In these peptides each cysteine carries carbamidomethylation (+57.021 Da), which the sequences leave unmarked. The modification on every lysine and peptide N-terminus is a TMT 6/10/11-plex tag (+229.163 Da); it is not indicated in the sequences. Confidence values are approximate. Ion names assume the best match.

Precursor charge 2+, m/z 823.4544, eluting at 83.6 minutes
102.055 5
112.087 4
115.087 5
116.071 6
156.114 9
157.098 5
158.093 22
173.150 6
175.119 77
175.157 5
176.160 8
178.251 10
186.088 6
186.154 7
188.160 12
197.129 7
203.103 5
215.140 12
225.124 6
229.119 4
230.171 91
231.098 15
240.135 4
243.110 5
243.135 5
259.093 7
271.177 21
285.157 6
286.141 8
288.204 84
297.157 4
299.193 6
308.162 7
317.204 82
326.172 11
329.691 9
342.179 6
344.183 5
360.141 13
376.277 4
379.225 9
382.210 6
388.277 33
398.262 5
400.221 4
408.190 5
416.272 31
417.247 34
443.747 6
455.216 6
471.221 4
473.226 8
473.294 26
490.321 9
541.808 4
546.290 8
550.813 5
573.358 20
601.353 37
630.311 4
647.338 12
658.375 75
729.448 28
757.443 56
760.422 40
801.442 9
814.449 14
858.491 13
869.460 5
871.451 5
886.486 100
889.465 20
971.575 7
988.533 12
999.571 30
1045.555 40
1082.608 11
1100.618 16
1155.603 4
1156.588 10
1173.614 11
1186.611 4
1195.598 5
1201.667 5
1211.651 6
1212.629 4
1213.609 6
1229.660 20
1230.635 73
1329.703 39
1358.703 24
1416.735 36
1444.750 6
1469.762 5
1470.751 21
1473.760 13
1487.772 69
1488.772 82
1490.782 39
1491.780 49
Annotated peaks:
102.055	immonium E
112.087	immonium R-NH3
157.098	VG internal
158.093	y1-NH3
175.119	y1
186.088	GQ internal
197.129	LT-H2O internal
203.103	TE-CO internal
215.140	LT internal
225.124	EL-H2O internal
229.119	VE internal
230.171	whole tag
231.098	TE internal
243.110	GQG internal
243.135	EL internal
259.093	EE internal
271.177	y2-NH3
285.157	VGQ internal
286.141	GVE internal
288.204	y2
317.204	b1
326.172	ELT-H2O internal
342.179	VGQG internal
344.183	ELT internal
360.141	TEE internal
388.277	a2
398.262	b2-H2O
400.221	y3-NH3
416.272	b2
417.247	y3
473.226	ELTE internal
473.294	b3
546.290	y4
573.358	a4
601.353	b4
630.311	y5-NH3
647.338	y5
658.375	b5
729.448	a6
757.443	b6
760.422	y6
814.449	parent-H2O²⁺
858.491	a7
869.460	b7-NH3
871.451	y7-H2O
886.486	b7
889.465	y7
971.575	a8
988.533	y8
999.571	b8
1045.555	y9
1082.608	b9-H2O
1100.618	b9
1155.603	y10-H2O
1156.588	y10-NH3
1173.614	y10
1201.667	a10
1211.651	b10-H2O
1212.629	b10-NH3
1213.609	y11-NH3
1229.660	b10
1230.635	y11
1329.703	y12
1358.703	b11
Putative IDs:
* SVGQGVELTEELR | 99%
Modifications: only the fixed ones
Chemical formula: C67[13C]4H121N18[15N]O25
Calculated monoisotopic mass: 1644.8886 Da
Bond coverage: 12 of 12
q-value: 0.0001
Source protein: 1-deoxy-D-xylulose-5-phosphate synthase (dxs, B8FQ45)
Organism: Desulfitobacterium hafniense
Observed mass: 1644.894 Da
Order taken from the database: none

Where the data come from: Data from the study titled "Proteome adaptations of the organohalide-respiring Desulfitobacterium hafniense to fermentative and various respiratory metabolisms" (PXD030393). Sample source (organism): Desulfitobacterium hafniense DCB-2. Recorded for this sample: strain: DCB-2; material: cells; extract: OFF-Gel peptide fraction; fraction: 01. Enzyme: trypsin. Spectra were acquired by HCD fragmentation; the instrument was Orbitrap Fusion Lumos.